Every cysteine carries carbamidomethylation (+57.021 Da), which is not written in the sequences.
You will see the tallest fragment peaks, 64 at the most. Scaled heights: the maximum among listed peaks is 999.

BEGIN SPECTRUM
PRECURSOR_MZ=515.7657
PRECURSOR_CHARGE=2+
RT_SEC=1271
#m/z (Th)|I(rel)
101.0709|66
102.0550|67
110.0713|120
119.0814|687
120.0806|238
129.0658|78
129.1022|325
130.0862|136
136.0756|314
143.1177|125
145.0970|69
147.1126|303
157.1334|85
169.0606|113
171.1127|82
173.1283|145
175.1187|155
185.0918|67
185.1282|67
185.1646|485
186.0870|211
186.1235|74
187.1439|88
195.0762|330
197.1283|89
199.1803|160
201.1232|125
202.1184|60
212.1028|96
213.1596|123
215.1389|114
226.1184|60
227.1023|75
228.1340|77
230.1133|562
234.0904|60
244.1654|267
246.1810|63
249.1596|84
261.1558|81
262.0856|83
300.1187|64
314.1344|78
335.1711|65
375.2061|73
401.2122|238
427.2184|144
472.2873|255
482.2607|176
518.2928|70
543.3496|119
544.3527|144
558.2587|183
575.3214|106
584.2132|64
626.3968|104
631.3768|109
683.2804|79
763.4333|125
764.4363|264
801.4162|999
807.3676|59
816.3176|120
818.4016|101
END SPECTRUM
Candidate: TQPESLMPK (0.98)
Modifications: none
Chemical formula: C44H75N11O15S
Monoisotopic mass: 1029.5165 Da
Precursor mass error: +0.4 ppm
Intensity explained: 36%
Bond coverage: 5 of 8
Measured neutral mass: 1029.517 Da
Annotation: 147.1126 is y1, 244.1654 is y2, 375.2061 is y3, 575.3214 is y5, 801.4162 is y7, 401.2122 is y7^2+, 230.1133 is b2, 129.1022 is y1-H2O, 130.0862 is y1-NH3, 212.1028 is b2-H2O, 202.1184 is a2, 314.1344 is PES internal, 427.2184 is PESL internal, 558.2587 is PESLM internal, 101.0709 is imm(Q), 102.0550 is imm(E)

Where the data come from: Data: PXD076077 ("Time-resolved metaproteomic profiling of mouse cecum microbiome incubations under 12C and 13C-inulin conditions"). Proteolytic enzyme: trypsin. Spectra were recorded on Orbitrap Fusion using HCD fragmentation.